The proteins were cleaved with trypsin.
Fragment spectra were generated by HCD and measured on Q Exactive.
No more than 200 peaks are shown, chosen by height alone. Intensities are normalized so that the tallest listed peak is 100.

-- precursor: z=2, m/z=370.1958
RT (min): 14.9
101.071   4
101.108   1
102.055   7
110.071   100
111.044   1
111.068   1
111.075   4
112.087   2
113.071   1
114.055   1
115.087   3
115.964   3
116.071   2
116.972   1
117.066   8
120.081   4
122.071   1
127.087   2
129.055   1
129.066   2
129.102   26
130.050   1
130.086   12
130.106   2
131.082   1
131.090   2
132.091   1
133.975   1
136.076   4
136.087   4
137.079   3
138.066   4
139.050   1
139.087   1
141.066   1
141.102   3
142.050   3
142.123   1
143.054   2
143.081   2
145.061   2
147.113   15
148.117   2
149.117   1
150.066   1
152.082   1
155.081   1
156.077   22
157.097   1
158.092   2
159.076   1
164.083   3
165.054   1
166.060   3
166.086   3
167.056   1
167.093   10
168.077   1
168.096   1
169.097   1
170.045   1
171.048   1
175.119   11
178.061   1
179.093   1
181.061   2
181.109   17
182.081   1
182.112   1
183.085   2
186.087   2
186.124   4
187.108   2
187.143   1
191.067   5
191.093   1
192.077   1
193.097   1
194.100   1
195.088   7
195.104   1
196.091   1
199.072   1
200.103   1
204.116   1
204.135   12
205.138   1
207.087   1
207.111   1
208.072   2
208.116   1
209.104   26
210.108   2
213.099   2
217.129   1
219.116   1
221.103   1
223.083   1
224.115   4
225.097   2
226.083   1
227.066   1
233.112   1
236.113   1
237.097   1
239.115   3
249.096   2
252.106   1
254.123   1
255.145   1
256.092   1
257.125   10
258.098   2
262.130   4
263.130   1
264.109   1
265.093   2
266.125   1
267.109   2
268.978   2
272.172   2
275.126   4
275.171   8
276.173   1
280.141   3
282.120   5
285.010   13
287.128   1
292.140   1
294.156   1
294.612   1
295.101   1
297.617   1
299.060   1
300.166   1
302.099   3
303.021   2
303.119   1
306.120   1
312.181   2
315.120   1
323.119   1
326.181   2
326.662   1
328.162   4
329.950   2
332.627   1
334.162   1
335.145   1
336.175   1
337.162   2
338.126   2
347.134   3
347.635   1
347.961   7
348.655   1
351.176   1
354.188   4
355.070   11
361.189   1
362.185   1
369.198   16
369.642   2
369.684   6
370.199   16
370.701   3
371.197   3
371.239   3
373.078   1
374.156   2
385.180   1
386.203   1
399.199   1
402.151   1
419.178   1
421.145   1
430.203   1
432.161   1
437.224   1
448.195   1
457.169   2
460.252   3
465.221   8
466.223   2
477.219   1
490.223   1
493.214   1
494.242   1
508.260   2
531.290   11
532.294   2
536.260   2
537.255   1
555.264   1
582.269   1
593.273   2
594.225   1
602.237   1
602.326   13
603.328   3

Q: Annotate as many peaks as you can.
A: 147.113 y1, 204.135 y2, 275.171 y3, 460.252 y5, 531.290 y6, 602.326 y7, 209.104 b2, 280.141 b3, 337.162 b4, 465.221 b5, 233.112 b5^2, 536.260 b6, 129.102 y1-H2O, 130.086 y1-NH3, 186.124 y2-H2O, 187.108 y2-NH3, 386.203 y4-NH3, 191.093 b2-H2O, 262.130 b3-H2O, 448.195 b5-NH3, 181.109 a2, 437.224 a5, 508.260 a6, 361.189 prec-H2O^2, 370.199 prec^2, 115.087 AA-CO internal, 129.066 AG internal, 143.081 AA internal, 158.092 GQ-CO internal, 186.087 GQ internal, 200.103 QA internal, 257.125 AGQ internal, 328.162 AAGQ internal, 101.071 Imm-Q, 101.108 Imm-K, 110.071 Imm-H, 111.075 Imm-H+i, 130.106 y1-H2O+i, 131.090 y1-NH3+i, 148.117 y1+i, 182.112 a2+i, 205.138 y2+i, 210.108 b2+i, 276.173 y3+i, 370.701 prec^2+i, 466.223 b5+i, 532.294 y6+i, 603.328 y7+i

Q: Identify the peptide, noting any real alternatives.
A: HAAGQAGK
Estimated confidence: confident, 99%